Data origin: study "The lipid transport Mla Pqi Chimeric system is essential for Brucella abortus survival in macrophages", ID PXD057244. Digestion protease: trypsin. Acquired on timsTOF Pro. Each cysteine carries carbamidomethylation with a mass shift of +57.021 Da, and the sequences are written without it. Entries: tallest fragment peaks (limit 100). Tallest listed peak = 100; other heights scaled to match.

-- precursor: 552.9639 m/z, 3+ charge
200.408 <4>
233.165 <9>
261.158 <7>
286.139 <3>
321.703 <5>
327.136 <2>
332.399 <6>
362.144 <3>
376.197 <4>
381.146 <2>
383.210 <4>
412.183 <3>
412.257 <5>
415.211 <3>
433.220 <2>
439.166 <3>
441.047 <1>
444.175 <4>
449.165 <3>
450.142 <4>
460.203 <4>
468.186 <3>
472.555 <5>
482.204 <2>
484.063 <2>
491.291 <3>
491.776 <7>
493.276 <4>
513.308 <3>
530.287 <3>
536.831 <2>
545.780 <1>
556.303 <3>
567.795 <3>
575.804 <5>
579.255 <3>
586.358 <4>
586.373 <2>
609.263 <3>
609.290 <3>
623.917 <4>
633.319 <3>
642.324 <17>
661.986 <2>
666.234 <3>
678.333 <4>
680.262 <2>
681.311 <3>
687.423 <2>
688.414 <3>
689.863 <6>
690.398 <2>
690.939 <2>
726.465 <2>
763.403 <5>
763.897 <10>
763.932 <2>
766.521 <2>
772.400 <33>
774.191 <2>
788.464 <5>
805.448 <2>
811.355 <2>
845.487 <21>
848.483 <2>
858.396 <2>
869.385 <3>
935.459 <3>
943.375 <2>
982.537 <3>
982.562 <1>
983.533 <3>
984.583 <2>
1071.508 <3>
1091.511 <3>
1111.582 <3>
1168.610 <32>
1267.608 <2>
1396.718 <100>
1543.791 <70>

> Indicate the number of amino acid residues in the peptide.
15 amino acid residues.

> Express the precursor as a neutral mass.
It is 1655.870 Da, since (m/z − 1.00728) × 3 gives that value.

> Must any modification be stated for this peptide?
No, none to report.

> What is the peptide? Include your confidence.
#1 IFIDGEHGTTGLQIR	0.99

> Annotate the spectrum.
{"586.373": "y5", "687.423": "y6", "788.464": "y7", "845.487": "y8", "982.537": "y9", "491.776": "y9++", "1111.582": "y10", "556.303": "y10++", "1168.610": "y11", "642.324": "y12++", "1396.718": "y13", "1543.791": "y14", "772.400": "y14++", "261.158": "b2", "1071.508": "b10", "575.804": "y11-H2O++", "633.319": "y12-H2O++", "689.863": "y13-H2O++", "763.403": "y14-H2O++", "763.897": "y14-NH3++", "233.165": "a2", "286.139": "internal IDG", "412.257": "internal GLQI", "983.533": "y9 13C"}

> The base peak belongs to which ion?
m/z 1396.718 = y13; the last 13 residues (IDGEHGTTGLQIR), charge 1+.

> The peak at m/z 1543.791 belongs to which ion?
Identity of m/z 1543.791: y14 - the last 14 residues (FIDGEHGTTGLQIR), charge 1+.

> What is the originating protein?
N-acetyl-gamma-glutamyl-phosphate reductase (argC, Q57DW4), residues 5 to 19.